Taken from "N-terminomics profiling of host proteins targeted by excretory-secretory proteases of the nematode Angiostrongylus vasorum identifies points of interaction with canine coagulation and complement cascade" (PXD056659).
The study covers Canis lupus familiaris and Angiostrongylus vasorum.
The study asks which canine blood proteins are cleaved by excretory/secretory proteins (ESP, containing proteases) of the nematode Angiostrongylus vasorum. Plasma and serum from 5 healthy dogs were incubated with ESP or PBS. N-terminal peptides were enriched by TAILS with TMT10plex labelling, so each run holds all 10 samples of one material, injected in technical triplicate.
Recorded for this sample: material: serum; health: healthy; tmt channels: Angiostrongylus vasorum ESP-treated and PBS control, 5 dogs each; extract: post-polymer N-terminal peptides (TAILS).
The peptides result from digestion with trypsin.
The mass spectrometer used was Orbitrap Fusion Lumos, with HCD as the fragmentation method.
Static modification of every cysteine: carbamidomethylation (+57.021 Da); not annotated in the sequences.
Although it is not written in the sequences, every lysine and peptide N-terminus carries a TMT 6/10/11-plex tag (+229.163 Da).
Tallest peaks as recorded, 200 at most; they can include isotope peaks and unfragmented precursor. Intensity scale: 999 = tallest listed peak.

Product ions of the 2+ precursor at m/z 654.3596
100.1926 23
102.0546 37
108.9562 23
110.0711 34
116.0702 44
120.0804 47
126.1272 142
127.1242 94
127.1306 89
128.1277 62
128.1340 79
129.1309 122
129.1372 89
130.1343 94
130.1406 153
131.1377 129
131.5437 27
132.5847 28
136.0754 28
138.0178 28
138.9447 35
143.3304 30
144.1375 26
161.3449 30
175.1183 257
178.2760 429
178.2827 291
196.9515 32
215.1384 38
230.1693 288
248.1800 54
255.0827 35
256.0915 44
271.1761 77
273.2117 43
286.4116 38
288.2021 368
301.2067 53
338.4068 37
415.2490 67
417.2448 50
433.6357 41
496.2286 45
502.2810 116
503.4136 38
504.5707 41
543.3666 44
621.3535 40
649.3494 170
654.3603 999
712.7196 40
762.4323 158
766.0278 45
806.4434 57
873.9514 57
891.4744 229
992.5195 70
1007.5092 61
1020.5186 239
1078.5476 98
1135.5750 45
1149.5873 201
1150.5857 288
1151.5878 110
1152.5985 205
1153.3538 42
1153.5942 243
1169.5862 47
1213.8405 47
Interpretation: ANSFLEEIR [likely]; ANSFLEELR [long shot]
Fragment ions under the best match: parent²⁺ (654.36); y2 (288.20); whole tag (230.17); y1 (175.12); b7 (1020.52); b6 (891.47); b4 (649.35); b5 (762.43); reporter ion (130.14); reporter ion (126.13); reporter ion (131.14); reporter ion (129.13); b3 (502.28); reporter ion (130.13); reporter ion (127.12); reporter ion (129.14); reporter ion (127.13); reporter ion (128.13); y2-NH3 (271.18); a7 (992.52); b2 (415.25); reporter ion (128.13); y8 (1007.51); y6 (806.44); b1 (301.21); y3 (417.24); Imm-F (120.08); a1 (273.21); a4 (621.35); Imm-E (102.05)